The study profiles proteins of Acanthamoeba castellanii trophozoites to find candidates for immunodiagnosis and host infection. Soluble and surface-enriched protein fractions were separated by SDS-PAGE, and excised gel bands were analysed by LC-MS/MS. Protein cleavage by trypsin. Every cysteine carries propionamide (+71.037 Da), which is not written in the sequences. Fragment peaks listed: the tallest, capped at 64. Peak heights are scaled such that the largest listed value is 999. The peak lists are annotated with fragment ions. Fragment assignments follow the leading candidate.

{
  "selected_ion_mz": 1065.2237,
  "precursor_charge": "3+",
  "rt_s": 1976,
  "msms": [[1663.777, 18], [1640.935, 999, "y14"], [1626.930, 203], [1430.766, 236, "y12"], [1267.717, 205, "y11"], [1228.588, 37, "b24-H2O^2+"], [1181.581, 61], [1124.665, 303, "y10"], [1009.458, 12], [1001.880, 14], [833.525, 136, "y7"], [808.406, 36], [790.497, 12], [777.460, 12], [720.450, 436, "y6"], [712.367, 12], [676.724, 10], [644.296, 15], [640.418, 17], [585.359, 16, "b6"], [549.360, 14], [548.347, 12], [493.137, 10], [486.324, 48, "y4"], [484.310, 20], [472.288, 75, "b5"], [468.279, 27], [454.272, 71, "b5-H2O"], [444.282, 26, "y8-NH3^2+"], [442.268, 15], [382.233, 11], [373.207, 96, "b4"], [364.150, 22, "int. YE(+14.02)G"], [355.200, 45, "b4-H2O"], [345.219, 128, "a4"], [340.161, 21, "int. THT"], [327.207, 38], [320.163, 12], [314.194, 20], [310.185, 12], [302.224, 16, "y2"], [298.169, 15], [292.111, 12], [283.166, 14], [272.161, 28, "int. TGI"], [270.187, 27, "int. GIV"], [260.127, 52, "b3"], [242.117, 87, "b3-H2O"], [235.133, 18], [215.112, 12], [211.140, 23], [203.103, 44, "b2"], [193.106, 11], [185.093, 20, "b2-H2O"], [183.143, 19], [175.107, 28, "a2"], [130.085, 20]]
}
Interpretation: TTGIVLDSGDGVTHTVPIYE(+14.02)GYALPHAILR(+14.02)
Est. probability: 40%